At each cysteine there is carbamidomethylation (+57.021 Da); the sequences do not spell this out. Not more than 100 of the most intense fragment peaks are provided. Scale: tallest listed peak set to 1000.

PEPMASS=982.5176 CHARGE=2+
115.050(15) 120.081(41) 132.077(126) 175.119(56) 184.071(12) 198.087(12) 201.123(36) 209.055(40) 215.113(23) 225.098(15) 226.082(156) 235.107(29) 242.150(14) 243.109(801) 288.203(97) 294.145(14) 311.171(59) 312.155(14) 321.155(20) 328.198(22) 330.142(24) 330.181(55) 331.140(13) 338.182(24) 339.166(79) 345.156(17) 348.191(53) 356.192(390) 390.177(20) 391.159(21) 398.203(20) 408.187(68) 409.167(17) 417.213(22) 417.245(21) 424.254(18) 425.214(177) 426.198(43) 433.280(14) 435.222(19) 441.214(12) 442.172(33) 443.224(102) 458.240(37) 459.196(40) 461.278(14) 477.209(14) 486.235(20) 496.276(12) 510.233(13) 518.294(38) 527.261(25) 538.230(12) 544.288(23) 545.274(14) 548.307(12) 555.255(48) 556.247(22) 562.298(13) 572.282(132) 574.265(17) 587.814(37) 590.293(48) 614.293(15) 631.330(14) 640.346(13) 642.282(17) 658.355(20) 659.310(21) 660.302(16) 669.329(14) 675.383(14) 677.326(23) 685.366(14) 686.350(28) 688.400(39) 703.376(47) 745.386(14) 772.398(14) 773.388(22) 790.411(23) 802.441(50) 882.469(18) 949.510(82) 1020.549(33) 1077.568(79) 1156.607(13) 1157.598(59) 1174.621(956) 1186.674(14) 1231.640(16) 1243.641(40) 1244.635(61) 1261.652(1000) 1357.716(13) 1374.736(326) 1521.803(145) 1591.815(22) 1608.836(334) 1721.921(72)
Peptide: NQISFISPGAFNGLTELR (prob. 99%)
PTMs: none | Formula: C88H138N24O27 | Error: +2.2 ppm | Explained intensity: 85% | Bonds covered: 15 of 17 | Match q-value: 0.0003 | Protein match: Leucine-rich repeat-containing protein 15 (LRRC15, Q8TF66) | Position in protein: 327-344 | Protein's organism: Homo sapiens | Stretches of unproven order: N1-Q2, G13-L14
Fragment annotation: 120.081: imm F, 175.119: y1, 201.123: int IS, 215.113: a2, 225.098: b2-H2O, 226.082: b2-NH3, 235.107: int SF, 242.150: int QI, 243.109: b2, 288.203: y2, 328.198: a3, 330.181: int ISF-H2O, 338.182: b3-H2O, 339.166: b3-NH3, 348.191: int ISF, 356.192: b3, 390.177: int GAFN, 417.245: y3, 425.214: b4-H2O, 426.198: b4-NH3, 435.222: int SFIS, 443.224: b4, 461.278: int ISFI, 518.294: y4, 562.298: a5, 572.282: b5-H2O, 587.814: y11 2+, 590.293: b5, 631.330: y12 2+, 675.383: a6, 685.366: b6-H2O, 686.350: b6-NH3, 688.400: y6, 703.376: b6, 772.398: b7-H2O, 773.388: b7-NH3, 790.411: b7, 802.441: y7, 949.510: y8, 1020.549: y9, 1077.568: y10, 1156.607: y11-H2O, 1157.598: y11-NH3, 1174.621: y11, 1243.641: y12-H2O, 1244.635: y12-NH3, 1261.652: y12, 1357.716: y13-NH3, 1374.736: y13, 1521.803: y14, 1591.815: y15-NH3, 1608.836: y15, 1721.921: y16

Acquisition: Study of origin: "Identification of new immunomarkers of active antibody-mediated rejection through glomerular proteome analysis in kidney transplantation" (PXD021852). Sample from Homo sapiens. Conditions of this sample: material: laser-microdissected glomeruli from FFPE kidney allograft biopsy. The digestion used trypsin. MS/MS acquired on Orbitrap Fusion Lumos.